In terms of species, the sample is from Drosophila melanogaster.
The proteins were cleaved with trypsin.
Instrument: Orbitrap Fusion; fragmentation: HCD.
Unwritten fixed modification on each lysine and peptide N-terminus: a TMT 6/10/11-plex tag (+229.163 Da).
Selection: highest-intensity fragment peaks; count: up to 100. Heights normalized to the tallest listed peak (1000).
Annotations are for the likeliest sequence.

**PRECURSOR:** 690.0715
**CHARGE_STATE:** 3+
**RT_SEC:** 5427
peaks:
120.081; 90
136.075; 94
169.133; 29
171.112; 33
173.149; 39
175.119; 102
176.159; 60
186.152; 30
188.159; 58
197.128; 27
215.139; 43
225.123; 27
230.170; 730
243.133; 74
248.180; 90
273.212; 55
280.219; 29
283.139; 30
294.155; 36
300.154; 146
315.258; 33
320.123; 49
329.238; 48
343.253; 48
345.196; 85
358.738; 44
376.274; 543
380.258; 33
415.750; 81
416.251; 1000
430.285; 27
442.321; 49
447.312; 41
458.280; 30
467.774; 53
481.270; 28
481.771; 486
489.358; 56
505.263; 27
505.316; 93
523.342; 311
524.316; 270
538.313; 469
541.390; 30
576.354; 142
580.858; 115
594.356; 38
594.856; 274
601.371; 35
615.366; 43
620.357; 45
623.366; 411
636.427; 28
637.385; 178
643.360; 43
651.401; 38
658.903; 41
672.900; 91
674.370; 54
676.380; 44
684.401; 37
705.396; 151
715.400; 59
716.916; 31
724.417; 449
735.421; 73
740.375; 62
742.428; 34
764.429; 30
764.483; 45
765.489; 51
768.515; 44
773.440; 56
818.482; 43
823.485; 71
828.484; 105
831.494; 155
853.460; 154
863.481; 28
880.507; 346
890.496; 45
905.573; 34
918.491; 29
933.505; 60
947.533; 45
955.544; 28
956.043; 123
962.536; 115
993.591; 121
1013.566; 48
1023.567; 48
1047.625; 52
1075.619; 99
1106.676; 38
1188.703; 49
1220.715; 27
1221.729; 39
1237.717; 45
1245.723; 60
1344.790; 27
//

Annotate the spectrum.
y1 at 376.274, y2 at 523.342, y3 at 637.385, y4 at 724.417, y5 at 823.485, y6 at 880.507, y7 at 993.591, y8 at 1106.676, y9 at 1237.717, b2(2+) at 358.738, b3 at 831.494, b3(2+) at 416.251, b4 at 962.536, b4(2+) at 481.771, b5 at 1075.619, b5(2+) at 538.313, b6 at 1188.703, b6(2+) at 594.856, b7 at 1245.723, b7(2+) at 623.366, b8 at 1344.790, b8(2+) at 672.900, b10(2+) at 773.440, y3-NH3 at 620.357, y6-NH3 at 863.481, b10-H2O(2+) at 764.429, a5 at 1047.625, precursor-NH3(3+) at 684.401, internal LG at 171.112, Imm-F at 120.081, tag ion at 230.170

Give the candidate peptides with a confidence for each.
KEDMLLGVSNFK 0.99

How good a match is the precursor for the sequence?
The calculated m/z comes out at 690.0742, for an error of -3.9 ppm.

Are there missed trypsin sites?
The enzyme failed to cut after K1, giving a count of 1.

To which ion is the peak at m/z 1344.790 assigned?
Ion b8 is the peak at m/z 1344.790: the first 8 residues (KEDMLLGV), charge 1+.

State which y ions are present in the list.
y1, y2, y3, y4, y5, y6, y7, y8 and y9.